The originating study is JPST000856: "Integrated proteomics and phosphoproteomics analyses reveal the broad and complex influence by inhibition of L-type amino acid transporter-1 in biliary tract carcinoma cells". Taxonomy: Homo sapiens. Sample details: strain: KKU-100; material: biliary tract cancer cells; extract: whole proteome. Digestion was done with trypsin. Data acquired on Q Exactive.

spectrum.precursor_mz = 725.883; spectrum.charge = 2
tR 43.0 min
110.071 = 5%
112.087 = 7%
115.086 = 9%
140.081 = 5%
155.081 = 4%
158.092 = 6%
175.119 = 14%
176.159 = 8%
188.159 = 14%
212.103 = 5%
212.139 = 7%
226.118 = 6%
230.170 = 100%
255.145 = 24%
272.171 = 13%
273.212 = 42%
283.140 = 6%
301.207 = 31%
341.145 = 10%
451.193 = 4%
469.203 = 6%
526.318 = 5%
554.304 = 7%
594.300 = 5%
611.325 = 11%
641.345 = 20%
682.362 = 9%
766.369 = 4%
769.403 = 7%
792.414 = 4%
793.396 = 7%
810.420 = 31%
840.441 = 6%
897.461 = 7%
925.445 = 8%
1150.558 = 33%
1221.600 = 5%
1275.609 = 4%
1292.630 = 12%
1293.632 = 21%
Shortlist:
- [TMT6plex]-APQDQAGPGGAPR 0.99
Modifications: a TMT 6/10/11-plex tag on the N-terminus
Elemental formula: C58[13C]4H100N19[15N]O20
Matched intensity: 81%
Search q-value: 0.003
Protein's organism: Homo sapiens
Peptide ends: one end was not made by the enzyme
Fragment assignments: {"y(1) +R": 175.119, "y(2) +P": 272.171, "y(6)": 554.304, "y(7) +G": 611.325, "y(8) +A": 682.362, "y(9) +Q": 810.420, "y(10) +D": 925.445, "y(12) +PQ": 1150.558, "b(1) +[TMT6plex]-A": 301.207, "b(3) +PQ": 526.318, "b(4) +D": 641.345, "b(5) +Q": 769.403, "b(6) +A": 840.441, "b(7) +G": 897.461, "y(1)-NH3": 158.092, "y(2)-NH3": 255.145, "y(7)-NH3": 594.300, "y(9)-NH3": 793.396, "a(1)": 273.212, "int GP": 155.081, "int GPG": 212.103, "int PQ": 226.118, "int AGPG": 283.140, "int PQD": 341.145, "int PQDQ": 469.203, "imm R-NH3": 112.087, "intact tag": 230.170}